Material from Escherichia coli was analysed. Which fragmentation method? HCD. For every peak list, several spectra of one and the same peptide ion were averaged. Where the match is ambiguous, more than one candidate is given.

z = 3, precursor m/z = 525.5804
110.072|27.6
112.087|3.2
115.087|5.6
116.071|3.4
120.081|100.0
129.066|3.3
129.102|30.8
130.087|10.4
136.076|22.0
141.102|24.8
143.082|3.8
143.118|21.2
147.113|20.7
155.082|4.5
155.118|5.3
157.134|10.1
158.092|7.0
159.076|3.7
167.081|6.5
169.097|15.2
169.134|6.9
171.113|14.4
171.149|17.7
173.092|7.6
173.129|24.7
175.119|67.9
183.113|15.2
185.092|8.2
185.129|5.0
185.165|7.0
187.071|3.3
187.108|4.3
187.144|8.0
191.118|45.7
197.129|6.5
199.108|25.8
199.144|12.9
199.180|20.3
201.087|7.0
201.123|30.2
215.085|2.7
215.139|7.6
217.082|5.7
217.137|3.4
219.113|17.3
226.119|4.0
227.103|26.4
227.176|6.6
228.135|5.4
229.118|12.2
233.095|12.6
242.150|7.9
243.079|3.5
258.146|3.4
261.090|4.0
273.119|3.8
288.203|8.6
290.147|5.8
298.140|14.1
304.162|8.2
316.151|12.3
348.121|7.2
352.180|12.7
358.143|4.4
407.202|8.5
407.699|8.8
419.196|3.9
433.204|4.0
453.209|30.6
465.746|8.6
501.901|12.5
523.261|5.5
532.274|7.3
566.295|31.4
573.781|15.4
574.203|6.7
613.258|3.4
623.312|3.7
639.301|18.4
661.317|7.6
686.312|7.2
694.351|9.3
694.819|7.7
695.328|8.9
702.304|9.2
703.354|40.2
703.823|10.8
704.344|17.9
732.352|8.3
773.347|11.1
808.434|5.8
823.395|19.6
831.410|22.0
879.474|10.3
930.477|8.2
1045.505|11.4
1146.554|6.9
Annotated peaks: 175.119 (y1) | 290.147 (y2) | 453.209 (y3) | 566.295 (y4) | 703.354 (y5) | 352.180 (y5++) | 831.410 (y6) | 930.477 (y7) | 465.746 (y7++) | 1045.505 (y8) | 523.261 (y8++) | 1146.554 (y9) | 573.781 (y9++) | 639.301 (y10++) | 703.823 (y11++) | 501.901 (y12+++) | 169.097 (b2) | 298.140 (b3) | 158.092 (y1-NH3) | 273.119 (y2-NH3) | 407.202 (y6-H2O++) | 407.699 (y6-NH3++) | 694.819 (y11-H2O++) | 141.102 (a2) | 316.151 (TDV internal) | 348.121 (MTD internal) | 358.143 (PEM internal) | 110.072 (immonium H) | 112.087 (immonium R-NH3) | 136.076 (immonium Y) | 695.328 (y11-H2O++ isotope)
Candidate peptides: {"APEMTDVQHIYDR": 0.99}
Modified residues: none
Formula: C67H103N19O23S
Theoretical neutral mass: 1573.7195 Da
Explained intensity: 38%
Cleavages seen: 12 of 12
Order taken from the database: none